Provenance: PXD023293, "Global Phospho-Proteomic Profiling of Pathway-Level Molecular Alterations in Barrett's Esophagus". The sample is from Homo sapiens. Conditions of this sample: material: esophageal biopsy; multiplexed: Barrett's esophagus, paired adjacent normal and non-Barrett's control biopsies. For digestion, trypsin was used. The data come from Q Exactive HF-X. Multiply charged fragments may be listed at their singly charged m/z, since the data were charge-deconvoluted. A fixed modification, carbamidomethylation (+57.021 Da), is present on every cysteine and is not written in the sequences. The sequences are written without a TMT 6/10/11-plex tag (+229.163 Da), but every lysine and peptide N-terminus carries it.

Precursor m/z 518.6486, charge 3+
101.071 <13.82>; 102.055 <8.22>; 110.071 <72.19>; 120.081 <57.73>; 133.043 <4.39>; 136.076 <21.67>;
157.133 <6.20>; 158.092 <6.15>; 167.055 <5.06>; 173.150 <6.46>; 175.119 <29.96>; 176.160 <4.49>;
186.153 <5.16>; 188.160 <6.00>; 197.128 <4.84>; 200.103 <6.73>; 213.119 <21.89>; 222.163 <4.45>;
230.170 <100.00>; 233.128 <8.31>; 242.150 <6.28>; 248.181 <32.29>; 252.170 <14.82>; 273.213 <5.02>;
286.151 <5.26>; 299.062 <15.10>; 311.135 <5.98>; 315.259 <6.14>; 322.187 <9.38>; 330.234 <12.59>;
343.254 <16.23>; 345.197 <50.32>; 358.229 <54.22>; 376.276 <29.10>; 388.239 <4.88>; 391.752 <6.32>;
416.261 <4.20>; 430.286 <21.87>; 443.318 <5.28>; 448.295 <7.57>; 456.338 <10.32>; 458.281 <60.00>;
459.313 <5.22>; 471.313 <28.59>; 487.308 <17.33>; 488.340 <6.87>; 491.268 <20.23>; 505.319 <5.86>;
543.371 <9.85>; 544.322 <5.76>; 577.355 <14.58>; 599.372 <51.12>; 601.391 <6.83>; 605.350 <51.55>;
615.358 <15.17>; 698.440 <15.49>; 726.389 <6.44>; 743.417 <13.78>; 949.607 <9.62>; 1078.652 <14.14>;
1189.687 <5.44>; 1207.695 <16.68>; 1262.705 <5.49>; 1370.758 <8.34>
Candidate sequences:
* QIQVLQAQLQR | very high
Modified residues: only the fixed ones; Precursor error: -0.8 ppm; Backbone bonds with an ion: 9 of 10; Protein: Sarcolemmal membrane-associated protein (SLMAP, Q14BN4); Neutral mass: 1552.924 Da
Assigned peaks: 101.071 [imm. Q], 158.092 [y1-NH3], 175.119 [y1], 230.170 [intact tag], 286.151 [y2-NH3], 330.234 [a1], 358.229 [b1], 416.261 [y3], 443.318 [a2], 471.313 [b2], 544.322 [y4], 599.372 [b3], 615.358 [y5], 698.440 [b4], 726.389 [y6-NH3], 743.417 [y6]